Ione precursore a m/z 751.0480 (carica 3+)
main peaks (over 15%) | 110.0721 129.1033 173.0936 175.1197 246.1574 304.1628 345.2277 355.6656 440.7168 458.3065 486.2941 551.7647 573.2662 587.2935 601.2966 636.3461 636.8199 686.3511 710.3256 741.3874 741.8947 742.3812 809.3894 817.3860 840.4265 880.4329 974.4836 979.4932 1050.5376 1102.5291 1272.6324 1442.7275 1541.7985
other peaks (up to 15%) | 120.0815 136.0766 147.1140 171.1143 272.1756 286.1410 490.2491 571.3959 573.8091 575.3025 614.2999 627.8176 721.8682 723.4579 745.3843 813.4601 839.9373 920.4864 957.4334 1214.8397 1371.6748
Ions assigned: 175.12 y1 +R, 304.16 y2 +E, 573.27 y5 +PGD, 710.33 y6 +H, 355.67 y6 2+, 809.39 y7 +V, 880.43 y8 +A, 440.72 y8 2+, 979.49 y9 +V, 490.25 y9 2+, 1050.54 y10 +A, 575.30 y11 2+ +V, 686.35 b6, 817.39 b7 +M, 1102.53 b10 +LGD, 551.76 b10 2+, 601.30 b11 2+ +V, 1272.63 b12 +A, 636.82 b12 2+, 1371.67 b13 +V, 1442.73 b14 +A, 721.87 b14 2+, 1541.80 b15 +V, 839.94 b16 2+ +H, 974.48 b19 2+ +PGD, 627.82 b12-H2O 2+, 171.11 int. LG, 286.14 int. LGD, 110.07 immonium H
Top hit: TTRPETMLGDVAVAVHPGDER (0.99)
Mass error: +7.1 ppm
Bond coverage: 11 of 20
From protein: Valine--tRNA ligase (valS, A0A1M6FKP0)
Measured neutral mass: 2250.122 Da
Peptide ends: one end was not made by the enzyme
Residues the ladder does not order: T1-T6, L8-D10, P17-D19

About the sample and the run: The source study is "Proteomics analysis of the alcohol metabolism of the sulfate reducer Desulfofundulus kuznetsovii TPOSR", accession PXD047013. Sample origin: Desulfofundulus sp. TPOSR. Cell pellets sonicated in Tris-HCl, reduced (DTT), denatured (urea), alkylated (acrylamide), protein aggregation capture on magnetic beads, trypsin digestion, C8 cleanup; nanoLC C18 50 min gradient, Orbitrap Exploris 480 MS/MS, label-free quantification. The sample: strain: TPOSR (DSM 110707); genome: GCF_011393055.1; material: cells; treatment: methanol (20 mM) as electron donor; time: mid-exponential phase. The digest was prepared with trypsin. The fragmentation method was HCD, and the measurements were made on Orbitrap Exploris 480.